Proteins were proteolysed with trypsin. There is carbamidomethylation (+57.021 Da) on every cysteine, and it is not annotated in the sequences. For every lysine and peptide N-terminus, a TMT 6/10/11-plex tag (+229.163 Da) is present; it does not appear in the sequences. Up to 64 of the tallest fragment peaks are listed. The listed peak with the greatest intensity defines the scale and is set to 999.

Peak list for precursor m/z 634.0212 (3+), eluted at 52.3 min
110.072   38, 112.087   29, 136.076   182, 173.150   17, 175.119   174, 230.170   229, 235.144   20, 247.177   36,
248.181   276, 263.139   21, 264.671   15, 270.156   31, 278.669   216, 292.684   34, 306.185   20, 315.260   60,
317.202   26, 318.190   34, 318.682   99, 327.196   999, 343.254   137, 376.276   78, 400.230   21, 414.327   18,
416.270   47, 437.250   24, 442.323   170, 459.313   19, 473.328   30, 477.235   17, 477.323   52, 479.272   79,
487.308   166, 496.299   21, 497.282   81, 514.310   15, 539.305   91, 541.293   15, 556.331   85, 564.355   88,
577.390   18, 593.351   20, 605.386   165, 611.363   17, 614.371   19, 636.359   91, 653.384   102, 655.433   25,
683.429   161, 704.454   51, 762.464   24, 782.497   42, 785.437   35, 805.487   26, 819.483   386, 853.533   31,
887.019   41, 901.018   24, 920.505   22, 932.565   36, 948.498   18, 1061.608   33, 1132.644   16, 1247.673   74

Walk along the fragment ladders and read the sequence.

Precursor m/z = 634.0212, charge = 3+, neutral mass = 1899.042 Da.

The y-ion series, read from the C-terminus, with a start of 19.018 (water plus a proton):
y1 175.119: +156.101 = R
y ion 556.331: +381.212 = residues left unassigned
y ion 653.384: +97.053 = P
MH+ - last y ion: 1246.67 = residues left unassigned

Starting from a proton (1.007), the b series reads from the N-terminus:
b1 343.254: +342.247 = L/I with the terminal +229.16
b2 442.323: +99.069 = V
b3 605.386: +163.063 = Y
b4 704.454: +99.068 = V
b5 819.483: +115.029 = D
b6 932.565: +113.082 = L/I
b7 1061.608: +129.043 = E
b8 1132.644: +71.036 = A
b9 1247.673: +115.029 = D

Partial sequence: LVYVDLEADP{381.212}R. Leu and Ile weigh the same, so both are written L.

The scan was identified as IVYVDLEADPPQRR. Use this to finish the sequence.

381.212 = PQR (calculated 381.212)
Calculated mass 1899.042 Da; observed 1899.042 Da.

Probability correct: 99%
Assigned peaks:
| m/z | ion |
|---|---|
| 112.087 | imm. R-NH3 |
| 136.076 | imm. Y |
| 175.119 | y(1) |
| 230.170 | cleaved tag |
| 235.144 | VY-CO internal |
| 263.139 | VY internal |
| 270.156 | y(4)-NH3++ |
| 278.669 | y(4)++ |
| 315.260 | a(1) |
| 318.682 | y(5)-NH3++ |
| 327.196 | y(5)++ |
| 343.254 | b(1) |
| 414.327 | a(2) |
| 442.323 | b(2) |
| 477.235 | VYVD internal |
| 479.272 | PPQR internal |
| 539.305 | y(4)-NH3 |
| 541.293 | y(9)++ |
| 556.331 | y(4) |
| 577.390 | a(3) |
| 605.386 | b(3) |
| 636.359 | y(5)-NH3 |
| 653.384 | y(5) |
| 704.454 | b(4) |
| 819.483 | b(5) |
| 932.565 | b(6) |
| 1061.608 | b(7) |
| 1132.644 | b(8) |
| 1247.673 | b(9) |